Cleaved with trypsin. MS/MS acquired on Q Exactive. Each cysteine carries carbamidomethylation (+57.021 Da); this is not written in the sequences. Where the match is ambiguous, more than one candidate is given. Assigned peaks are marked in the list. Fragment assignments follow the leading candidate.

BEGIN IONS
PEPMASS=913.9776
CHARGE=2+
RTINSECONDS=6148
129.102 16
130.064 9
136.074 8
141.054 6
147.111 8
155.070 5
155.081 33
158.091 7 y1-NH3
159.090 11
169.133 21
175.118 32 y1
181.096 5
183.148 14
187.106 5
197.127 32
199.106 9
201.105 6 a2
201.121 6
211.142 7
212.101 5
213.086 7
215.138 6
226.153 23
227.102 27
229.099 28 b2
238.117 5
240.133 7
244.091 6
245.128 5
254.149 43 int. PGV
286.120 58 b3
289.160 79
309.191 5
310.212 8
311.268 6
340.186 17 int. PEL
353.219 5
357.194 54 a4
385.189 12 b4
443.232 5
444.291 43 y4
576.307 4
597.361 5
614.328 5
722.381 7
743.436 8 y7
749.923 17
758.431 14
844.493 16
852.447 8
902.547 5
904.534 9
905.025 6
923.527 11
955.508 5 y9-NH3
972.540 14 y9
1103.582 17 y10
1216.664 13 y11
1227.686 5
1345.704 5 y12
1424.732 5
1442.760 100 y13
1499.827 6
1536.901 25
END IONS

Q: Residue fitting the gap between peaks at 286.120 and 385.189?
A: The gap comes to 99.069. The residue that fits is valine (V), residue mass 99.068.

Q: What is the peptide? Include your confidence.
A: MPGVPELMQTALDLGVR (confidence 99%)

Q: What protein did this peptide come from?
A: Peroxiredoxin family protein (NITMOv2_4518, A0A0K2GJU5), residues 116 to 132.

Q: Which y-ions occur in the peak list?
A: y1, y4, y7, y9, y10, y11, y12 and y13.

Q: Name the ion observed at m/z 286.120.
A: The peak at m/z 286.120 comes from b3, that is, the first 3 residues (MPG), charge 1+.

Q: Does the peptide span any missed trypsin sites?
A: There are none.